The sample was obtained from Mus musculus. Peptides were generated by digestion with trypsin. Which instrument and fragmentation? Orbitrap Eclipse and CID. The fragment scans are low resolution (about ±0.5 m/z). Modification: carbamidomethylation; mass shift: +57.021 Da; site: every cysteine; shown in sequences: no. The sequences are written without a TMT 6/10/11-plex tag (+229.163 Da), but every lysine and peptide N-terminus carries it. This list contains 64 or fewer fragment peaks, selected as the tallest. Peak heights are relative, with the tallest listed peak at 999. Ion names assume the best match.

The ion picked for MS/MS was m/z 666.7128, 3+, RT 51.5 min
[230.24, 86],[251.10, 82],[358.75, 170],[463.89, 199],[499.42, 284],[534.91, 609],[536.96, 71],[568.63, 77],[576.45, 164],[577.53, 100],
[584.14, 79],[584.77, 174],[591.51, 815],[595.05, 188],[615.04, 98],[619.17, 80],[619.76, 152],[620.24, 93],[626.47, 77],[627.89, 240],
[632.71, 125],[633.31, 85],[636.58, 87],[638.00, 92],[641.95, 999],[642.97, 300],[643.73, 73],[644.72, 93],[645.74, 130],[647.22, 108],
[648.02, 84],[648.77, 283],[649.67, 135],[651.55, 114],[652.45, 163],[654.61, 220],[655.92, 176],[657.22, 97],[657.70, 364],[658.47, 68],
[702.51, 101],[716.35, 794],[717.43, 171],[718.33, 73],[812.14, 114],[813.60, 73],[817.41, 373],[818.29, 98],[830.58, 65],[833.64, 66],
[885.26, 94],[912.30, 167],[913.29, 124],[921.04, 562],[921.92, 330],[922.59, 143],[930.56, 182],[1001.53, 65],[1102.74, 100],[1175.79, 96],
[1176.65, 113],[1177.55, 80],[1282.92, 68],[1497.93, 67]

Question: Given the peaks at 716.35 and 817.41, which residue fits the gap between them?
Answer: The spacing of 101.06 matches threonine (T), whose residue mass is 101.05.

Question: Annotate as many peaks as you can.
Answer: b(2)++ at 251.10; y(7)++ at 358.75; b(7)++ at 463.89; b(8)++ at 499.42; b(9)++ at 534.91; y(11)++ at 536.96; b(10)++ at 591.51; y(6) at 619.17; b(11)++ at 641.95; y(7) at 716.35; y(7) 13C at 717.43; y(8) at 817.41; y(8) 13C at 818.29; b(15)++ at 833.64; y(9) at 930.56; y(10) at 1001.53; b(11) at 1282.92; y(16) at 1497.93

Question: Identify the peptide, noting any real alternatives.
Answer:
- RDGLLAAAALTPSAQGTR (firm, 99%)

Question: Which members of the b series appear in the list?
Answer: b2, b7, b8, b9, b10, b11 and b15.